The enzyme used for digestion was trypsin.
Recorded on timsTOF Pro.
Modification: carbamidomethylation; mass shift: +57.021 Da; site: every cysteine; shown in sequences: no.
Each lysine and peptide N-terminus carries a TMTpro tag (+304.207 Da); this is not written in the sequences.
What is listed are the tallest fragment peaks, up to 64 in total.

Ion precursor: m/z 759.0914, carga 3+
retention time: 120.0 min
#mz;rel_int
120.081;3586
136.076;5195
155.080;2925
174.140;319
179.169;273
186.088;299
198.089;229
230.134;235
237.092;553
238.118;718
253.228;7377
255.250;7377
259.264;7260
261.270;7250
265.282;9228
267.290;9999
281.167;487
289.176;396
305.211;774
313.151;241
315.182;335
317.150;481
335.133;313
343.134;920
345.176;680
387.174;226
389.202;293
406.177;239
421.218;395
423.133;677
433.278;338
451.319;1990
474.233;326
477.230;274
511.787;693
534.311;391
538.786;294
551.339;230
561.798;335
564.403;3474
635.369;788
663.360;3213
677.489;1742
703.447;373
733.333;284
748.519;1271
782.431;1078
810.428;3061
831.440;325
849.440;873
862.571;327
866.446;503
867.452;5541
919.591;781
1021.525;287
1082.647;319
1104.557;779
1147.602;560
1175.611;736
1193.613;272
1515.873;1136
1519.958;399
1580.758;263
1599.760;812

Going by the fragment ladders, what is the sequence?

Charge 3+ and m/z 759.0914 put the neutral mass of the precursor at 2274.252 Da.

For the y series, read from the C-terminus and start from water plus a proton (19.018):
y1 451.319: +432.301 = K(+304.21)
y2 564.403: +113.084 = L/I
y3 677.489: +113.086 = L/I
y4 748.519: +71.030 = A
y5 862.571: +114.052 = N
y6 919.591: +57.020 = G
y7 1082.647: +163.056 = Y
Last y ion to MH+: 1192.61 = a gap of unknown composition

In the b series, reading runs from the N-terminus and begins at a proton (1.007):
b 433.278: +432.271 = a mass that would fit Q, or A + G, after taking off the terminal +304.21
b 534.311: +101.033 = T
b 663.360: +129.049 = E
b 810.428: +147.068 = F
b 867.452: +57.024 = G
b 1021.525: +154.073 = a mass that would fit G + P
b 1193.613: +172.088 = a mass that would fit A + T

Reading, N- to C-terminus: (432.271 Da)TEFG(154.073 Da)(172.088 Da)YGNALLK (unresolved stretches are given as masses). L is written for L/I.

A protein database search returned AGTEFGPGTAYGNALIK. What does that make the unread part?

432.271: (tmtpro)-AG, 432.266 by calculation
154.073: PG, 154.074 by calculation
172.088: TA, 172.085 by calculation
Its calculated mass is 2274.251 Da, and the precursor gives 2274.252.

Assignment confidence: 0.99
Labelled peaks: 451.32 y(1) | 564.40 y(2) | 677.49 y(3) | 748.52 y(4) | 862.57 y(5) | 919.59 y(6) | 1082.65 y(7) | 433.28 b(2) | 534.31 b(3) | 663.36 b(4) | 810.43 b(5) | 867.45 b(6) | 1021.53 b(8) | 1193.61 b(10) | 849.44 b(6)-H2O | 1104.56 b(9)-H2O | 1175.61 b(10)-H2O | 1580.76 b(14)-H2O | 635.37 a(4) | 782.43 a(5) | 313.15 int. GPGT | 335.13 int. YGN | 120.08 Imm-F | 136.08 Imm-Y